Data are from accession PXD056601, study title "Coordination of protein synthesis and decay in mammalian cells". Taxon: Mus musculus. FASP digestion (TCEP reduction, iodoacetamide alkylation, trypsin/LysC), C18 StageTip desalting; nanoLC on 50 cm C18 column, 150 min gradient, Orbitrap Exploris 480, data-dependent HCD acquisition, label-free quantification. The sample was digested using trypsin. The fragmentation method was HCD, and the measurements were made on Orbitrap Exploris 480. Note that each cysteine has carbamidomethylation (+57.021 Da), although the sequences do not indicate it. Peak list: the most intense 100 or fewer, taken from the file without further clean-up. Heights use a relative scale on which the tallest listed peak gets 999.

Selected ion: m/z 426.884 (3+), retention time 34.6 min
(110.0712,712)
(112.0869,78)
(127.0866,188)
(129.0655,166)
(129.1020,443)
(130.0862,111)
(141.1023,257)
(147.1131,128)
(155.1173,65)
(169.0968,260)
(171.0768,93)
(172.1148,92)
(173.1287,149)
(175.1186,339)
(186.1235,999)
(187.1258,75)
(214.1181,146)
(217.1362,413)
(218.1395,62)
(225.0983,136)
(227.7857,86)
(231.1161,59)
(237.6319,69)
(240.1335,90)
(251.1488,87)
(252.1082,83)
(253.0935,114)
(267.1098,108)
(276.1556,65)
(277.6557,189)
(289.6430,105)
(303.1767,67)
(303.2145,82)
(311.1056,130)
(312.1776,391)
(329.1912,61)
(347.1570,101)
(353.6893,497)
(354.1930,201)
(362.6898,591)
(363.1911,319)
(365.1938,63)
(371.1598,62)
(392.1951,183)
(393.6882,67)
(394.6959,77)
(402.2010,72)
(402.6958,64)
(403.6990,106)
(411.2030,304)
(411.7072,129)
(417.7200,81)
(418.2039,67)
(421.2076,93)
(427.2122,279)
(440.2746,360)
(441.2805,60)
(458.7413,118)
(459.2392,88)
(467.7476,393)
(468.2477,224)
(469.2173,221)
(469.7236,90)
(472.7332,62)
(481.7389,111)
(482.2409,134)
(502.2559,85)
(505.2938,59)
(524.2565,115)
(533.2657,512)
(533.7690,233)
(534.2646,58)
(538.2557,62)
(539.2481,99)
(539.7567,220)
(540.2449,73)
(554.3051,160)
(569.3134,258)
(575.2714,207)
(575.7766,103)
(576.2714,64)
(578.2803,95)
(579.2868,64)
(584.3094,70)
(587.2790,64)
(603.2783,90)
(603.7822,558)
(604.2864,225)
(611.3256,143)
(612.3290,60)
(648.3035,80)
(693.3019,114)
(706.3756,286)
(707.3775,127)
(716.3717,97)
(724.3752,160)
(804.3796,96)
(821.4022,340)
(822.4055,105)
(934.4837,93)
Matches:
1) NVMIDHEHRK [confident]
PTMs: none
Molecular formula: C53H87N19O16S
Calculated monoisotopic mass: 1277.6299 Da
Cleavages seen: 8 of 9
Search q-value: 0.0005
Species: Mus musculus
Measured neutral mass: 1277.630 Da
Assigned peaks:
- y1, 147.11
- y2, 303.21
- y3, 440.27
- y4, 569.31
- y5, 706.38
- y5²⁺, 353.69
- y6, 821.40
- y6²⁺, 411.20
- y7, 934.48
- y7²⁺, 467.75
- y8²⁺, 533.27
- b2, 214.12
- y1-H2O, 129.10
- y1-NH3, 130.09
- y4-H2O²⁺, 276.16
- y6-NH3, 804.38
- y6-H2O²⁺, 402.20
- y6-NH3²⁺, 402.70
- y7-H2O²⁺, 458.74
- y8-H2O²⁺, 524.26
- b6-NH3, 693.30
- b6-NH3²⁺, 347.16
- a2, 186.12
- precursor-NH3³⁺, 421.21
- immonium H, 110.07
- immonium R-NH3, 112.09
- a2 M+1, 187.13
- y5²⁺ M+1, 354.19
- y6²⁺ M+1, 411.71
- y3 M+1, 441.28
- y7-H2O²⁺ M+1, 459.24
- y7²⁺ M+1, 468.25
- y8²⁺ M+1, 533.77
- y5 M+1, 707.38
- y6 M+1, 822.41